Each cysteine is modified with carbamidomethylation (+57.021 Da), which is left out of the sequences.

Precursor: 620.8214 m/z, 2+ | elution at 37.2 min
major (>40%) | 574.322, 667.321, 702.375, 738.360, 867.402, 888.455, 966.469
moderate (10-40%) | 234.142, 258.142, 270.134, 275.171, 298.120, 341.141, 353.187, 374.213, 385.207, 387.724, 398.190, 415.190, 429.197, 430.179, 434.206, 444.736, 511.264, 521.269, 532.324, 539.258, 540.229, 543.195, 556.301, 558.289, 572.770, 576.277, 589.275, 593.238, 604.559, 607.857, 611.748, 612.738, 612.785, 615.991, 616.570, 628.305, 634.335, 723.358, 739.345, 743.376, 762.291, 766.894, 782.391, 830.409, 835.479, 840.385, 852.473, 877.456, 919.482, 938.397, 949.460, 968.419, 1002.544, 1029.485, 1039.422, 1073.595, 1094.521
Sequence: QE[Dehydrated]IWQAEVQK
How sure: highly likely, 85%
Close rivals: something unlisted, less likely, 15%
Formula: C56H85N15O17
Mass error: +2.8 ppm
Intensity explained: 47%
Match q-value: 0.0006
Order not shown by the fragments: Q1-I3
Peaks accounted for:
y2-NH3	258.142
y2	275.171
b3	353.187
y7 2+	444.736
a4	511.264
b4	539.258
y5-H2O	556.301
y5	574.322
b5	667.321
y6	702.375
b6	738.360
b7	867.402
y7	888.455
b8-NH3	949.460
b8	966.469
b9	1094.521

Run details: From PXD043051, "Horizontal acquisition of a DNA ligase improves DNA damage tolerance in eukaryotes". The specimen is from Adineta vaga. Peptides were produced with trypsin as the protease. What were the spectra measured on? timsTOF Pro.